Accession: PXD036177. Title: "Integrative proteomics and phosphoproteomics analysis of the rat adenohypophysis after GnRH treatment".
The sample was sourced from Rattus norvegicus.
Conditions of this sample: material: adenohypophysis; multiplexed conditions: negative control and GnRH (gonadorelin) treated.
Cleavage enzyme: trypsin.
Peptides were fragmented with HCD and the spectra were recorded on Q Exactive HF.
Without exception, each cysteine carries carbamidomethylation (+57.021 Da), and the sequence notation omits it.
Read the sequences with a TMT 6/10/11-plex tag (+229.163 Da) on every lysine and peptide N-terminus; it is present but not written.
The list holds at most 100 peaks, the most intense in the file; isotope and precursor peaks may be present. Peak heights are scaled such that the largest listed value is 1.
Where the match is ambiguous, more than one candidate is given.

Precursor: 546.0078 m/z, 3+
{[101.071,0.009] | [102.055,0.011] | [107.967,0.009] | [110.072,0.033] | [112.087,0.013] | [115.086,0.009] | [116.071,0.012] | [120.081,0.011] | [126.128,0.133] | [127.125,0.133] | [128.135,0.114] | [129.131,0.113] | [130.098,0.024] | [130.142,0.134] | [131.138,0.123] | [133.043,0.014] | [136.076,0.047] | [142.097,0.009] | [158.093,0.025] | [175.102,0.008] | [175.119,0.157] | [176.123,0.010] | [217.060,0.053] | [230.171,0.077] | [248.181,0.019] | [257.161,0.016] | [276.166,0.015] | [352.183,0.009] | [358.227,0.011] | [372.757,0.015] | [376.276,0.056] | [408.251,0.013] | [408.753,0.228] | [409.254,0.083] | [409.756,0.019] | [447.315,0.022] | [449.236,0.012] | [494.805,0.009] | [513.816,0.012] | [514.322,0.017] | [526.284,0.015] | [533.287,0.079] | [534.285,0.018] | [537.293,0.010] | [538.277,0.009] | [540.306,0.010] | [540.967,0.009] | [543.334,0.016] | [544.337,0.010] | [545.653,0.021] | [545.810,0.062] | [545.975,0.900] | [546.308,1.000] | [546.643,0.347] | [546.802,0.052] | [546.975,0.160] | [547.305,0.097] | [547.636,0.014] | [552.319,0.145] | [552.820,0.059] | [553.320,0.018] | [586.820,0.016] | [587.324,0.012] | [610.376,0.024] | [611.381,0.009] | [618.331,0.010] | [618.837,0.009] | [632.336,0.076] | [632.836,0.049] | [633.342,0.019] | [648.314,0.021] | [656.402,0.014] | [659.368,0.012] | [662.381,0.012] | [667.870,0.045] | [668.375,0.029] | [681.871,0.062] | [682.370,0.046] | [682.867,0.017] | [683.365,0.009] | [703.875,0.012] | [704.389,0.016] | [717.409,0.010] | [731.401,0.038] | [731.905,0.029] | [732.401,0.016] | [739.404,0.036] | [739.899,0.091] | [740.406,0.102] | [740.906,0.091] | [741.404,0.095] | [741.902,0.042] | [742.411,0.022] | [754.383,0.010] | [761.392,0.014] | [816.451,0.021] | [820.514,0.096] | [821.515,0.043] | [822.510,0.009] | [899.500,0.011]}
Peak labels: y1 +K (376.28), y2 +A (447.32), y3 +Y (610.38), y5 +PL (820.51), b3++ +NKD (408.75), b5++ +PL (513.82), immonium Y (136.08), tag ion (230.17), reporter ion (126.13), reporter ion (127.13), reporter ion (128.14), reporter ion (129.13), reporter ion (130.14), reporter ion (131.14), b3++ M+1 (409.25), b3++ M+2 (409.76), y3 M+1 (611.38), y5 M+1 (821.52)
Peptide candidates:
1. NKDPLYAK, 0.90
Mods: only the fixed ones | Precursor mass error: +3.1 ppm | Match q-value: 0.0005 | Observed mass: 1635.002 Da